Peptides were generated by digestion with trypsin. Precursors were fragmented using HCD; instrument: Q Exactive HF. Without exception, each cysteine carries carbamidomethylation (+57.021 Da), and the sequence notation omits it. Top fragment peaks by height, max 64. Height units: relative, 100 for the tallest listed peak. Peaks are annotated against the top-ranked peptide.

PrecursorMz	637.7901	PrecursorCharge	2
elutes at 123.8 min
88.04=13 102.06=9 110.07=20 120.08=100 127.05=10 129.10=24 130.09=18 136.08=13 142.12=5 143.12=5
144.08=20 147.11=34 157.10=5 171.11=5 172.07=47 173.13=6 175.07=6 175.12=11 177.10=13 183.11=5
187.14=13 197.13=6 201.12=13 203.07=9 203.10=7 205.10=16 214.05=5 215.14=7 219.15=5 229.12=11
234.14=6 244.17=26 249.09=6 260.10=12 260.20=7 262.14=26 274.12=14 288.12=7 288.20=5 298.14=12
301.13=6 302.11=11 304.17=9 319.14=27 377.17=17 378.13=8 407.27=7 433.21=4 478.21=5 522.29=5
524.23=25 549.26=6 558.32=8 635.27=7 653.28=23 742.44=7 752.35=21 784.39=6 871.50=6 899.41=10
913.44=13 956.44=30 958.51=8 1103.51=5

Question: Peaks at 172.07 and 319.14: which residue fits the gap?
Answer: The distance between the peaks is 147.07, which fits the residue mass of phenylalanine (F), 147.07.

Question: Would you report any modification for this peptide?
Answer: No.

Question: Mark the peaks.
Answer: y(1) = 147.11 | y(2) = 262.14 | y(3) = 377.17 | y(4) = 524.23 | y(5) = 653.28 | y(6) = 752.35 | y(7) = 899.41 | y(8) = 956.44 | y(9) = 1103.51 | b(2) = 172.07 | b(3) = 319.14 | y(1)-H2O = 129.10 | y(1)-NH3 = 130.09 | y(5)-H2O = 635.27 | b(3)-H2O = 301.13 | b(3)-NH3 = 302.11 | a(2) = 144.08 | internal GF-CO = 177.10 | internal VE-CO = 201.12 | internal GF = 205.10 | internal VE = 229.12 | internal GFV = 304.17 | internal FDD = 378.13 | internal GFVE = 433.21 | D immonium = 88.04 | E immonium = 102.06 | F immonium = 120.08

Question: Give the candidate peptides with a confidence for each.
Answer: NGFGFVEFDDK, probability 0.99